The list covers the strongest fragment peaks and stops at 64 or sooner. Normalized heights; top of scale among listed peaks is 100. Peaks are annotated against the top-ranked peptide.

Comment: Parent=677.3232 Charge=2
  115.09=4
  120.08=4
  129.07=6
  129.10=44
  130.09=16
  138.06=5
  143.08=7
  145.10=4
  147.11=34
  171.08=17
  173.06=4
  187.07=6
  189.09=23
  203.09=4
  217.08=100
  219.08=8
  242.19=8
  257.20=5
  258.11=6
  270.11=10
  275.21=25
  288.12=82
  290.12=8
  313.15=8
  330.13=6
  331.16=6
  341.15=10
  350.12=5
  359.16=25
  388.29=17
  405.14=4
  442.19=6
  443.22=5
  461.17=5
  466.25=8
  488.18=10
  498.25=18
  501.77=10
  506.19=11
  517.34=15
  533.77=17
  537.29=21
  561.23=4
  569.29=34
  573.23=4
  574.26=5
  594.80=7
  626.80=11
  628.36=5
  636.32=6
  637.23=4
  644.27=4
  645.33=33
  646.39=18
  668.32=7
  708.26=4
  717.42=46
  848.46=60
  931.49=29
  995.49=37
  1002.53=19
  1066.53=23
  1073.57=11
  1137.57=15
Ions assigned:
- y1, 147.11
- y2, 275.21
- y3, 388.29
- y4, 517.34
- y6, 717.42
- y7, 848.46
- y8, 995.49
- y8^2, 498.25
- y9, 1066.53
- y9^2, 533.77
- y10, 1137.57
- y10^2, 569.29
- y11^2, 626.80
- b2, 217.08
- b3, 288.12
- b4, 359.16
- b5, 506.19
- b6, 637.23
- b7, 708.26
- y1-H2O, 129.10
- y1-NH3, 130.09
- y2-H2O, 257.20
- y8-CH4SO, 931.49
- y8-CH4SO^2, 466.25
- y9-CH4SO, 1002.53
- y9-CH4SO^2, 501.77
- y10-CH4SO, 1073.57
- y10-CH4SO^2, 537.29
- y11-CH4SO^2, 594.80
- b3-H2O, 270.11
- b4-H2O, 341.15
- b5-CH4SO, 442.19
- b5-H2O, 488.18
- b6-CH4SO, 573.23
- b7-CH4SO, 644.27
- a2, 189.09
- a4, 331.16
- precursor-CH4SO^2, 645.33
- precursor-H2O^2, 668.32
- int. AA-CO, 115.09
- int. AA, 143.08
- int. DA, 187.07
- int. MA, 203.09
- int. AM(ox), 219.08
- int. LK, 242.19
- int. DAA, 258.11
- int. AAM(ox), 290.12
- int. AEE, 330.13
- int. AM(ox)M, 350.12
- int. DAAM(ox), 405.14
- int. AEEL, 443.22
- int. MAEE, 461.17
Hits:
1. TDAAM(ox)MAEELKK | very high, 99%
PTMs: oxidation on M5
Theoretical neutral mass: 1352.6316 Da
Error: +0.2 ppm
Bond coverage: 11 of 11
Peptide ends: one end was not made by the enzyme
Stretches of unproven order: none

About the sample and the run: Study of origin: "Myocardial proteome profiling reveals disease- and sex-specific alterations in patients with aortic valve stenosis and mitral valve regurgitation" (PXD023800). The sample under study is from Homo sapiens. The sample: run type: pooled QC; method: Q Exactive HF-X, label-free data-dependent acquisition, unfractionated. The proteins underwent trypsin digestion. Fragmentation used: HCD.